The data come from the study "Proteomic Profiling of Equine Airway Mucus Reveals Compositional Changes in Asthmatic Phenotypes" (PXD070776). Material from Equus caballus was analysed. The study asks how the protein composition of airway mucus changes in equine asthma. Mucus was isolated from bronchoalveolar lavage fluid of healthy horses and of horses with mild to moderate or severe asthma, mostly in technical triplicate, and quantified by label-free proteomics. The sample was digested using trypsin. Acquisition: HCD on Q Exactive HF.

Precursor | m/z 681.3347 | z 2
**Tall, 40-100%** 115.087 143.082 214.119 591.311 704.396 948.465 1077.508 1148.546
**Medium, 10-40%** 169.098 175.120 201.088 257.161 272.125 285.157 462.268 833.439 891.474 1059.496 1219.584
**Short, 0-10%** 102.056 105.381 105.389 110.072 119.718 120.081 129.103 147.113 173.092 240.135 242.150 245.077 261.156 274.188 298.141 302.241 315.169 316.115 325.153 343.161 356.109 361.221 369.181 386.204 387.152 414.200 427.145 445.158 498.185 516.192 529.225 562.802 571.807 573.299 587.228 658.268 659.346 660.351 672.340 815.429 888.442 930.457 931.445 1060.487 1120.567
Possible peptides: {"AAAAEDEIETSVR": "99%"}
Calculated monoisotopic mass: 1360.6470 Da; Precursor error: +5.7 ppm; Intensity explained: 85%; Cleavages seen: 11 of 12; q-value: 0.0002; Protein match: Polymeric immunoglobulin receptor (PIGR, A0A9L0T780); Residues: 679-691; Measured neutral mass: 1360.655 Da; Stretches of unproven order: none
Interpreted peaks: 175.120 is y1+; 274.188 is y2+; 361.221 is y3+; 462.268 is y4+; 591.311 is y5+; 704.396 is y6+; 833.439 is y7+; 948.465 is y8+; 1077.508 is y9+; 1148.546 is y10+; 1219.584 is y11+; 143.082 is b2+; 214.119 is b3+; 285.157 is b4+; 414.200 is b5+; 529.225 is b6+; 658.268 is b7+; 257.161 is y2-NH3+; 573.299 is y5-H2O+; 815.429 is y7-H2O+; 930.457 is y8-H2O+; 931.445 is y8-NH3+; 1059.496 is y9-H2O+; 1060.487 is y9-NH3+; 115.087 is a2+; 386.204 is a5+; 173.092 is int AE-CO; 201.088 is int AE; 245.077 is int ED; 272.125 is int AAE; 316.115 is int AED; 343.161 is int AAAE; 387.152 is int AAED; 445.158 is int AEDE; 102.056 is imm E